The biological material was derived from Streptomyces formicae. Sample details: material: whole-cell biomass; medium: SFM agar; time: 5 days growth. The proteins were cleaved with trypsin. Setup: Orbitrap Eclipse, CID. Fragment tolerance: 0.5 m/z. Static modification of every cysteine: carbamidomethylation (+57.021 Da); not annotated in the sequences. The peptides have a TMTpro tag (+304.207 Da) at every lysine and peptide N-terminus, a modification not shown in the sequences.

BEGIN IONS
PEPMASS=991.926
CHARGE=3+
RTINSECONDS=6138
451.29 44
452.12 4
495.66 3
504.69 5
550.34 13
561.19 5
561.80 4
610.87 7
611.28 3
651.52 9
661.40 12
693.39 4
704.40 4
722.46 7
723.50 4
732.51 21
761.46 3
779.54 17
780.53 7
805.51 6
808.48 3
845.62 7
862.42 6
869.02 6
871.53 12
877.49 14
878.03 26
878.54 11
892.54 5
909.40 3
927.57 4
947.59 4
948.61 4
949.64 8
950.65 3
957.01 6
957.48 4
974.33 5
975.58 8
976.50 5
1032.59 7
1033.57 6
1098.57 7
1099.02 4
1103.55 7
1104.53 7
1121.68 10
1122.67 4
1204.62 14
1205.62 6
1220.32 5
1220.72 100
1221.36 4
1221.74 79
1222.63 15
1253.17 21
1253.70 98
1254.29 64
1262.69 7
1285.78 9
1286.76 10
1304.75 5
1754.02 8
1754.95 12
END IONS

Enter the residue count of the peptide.
It has 24 residues.

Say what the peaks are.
[(1220.72, "b9"), (1253.70, "b23-H2O++"), (451.29, "y1"), (779.54, "y5"), (877.49, "y15++"), (550.34, "y2"), (1121.68, "b8"), (651.52, "y3"), (1754.02, "y15"), (949.64, "y7"), (1032.59, "b18-H2O++"), (722.46, "y4"), (892.54, "y6"), (452.12, "y1 iso1"), (1122.67, "b8 iso1"), (693.39, "b4"), (947.59, "b16-H2O++"), (704.40, "y4-H2O"), (761.46, "y5-H2O"), (950.65, "y7 iso1"), (808.48, "b5"), (909.40, "b6")]

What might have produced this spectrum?
GALFDTVIVPPNQAAILGIGATVK (prob. 99%)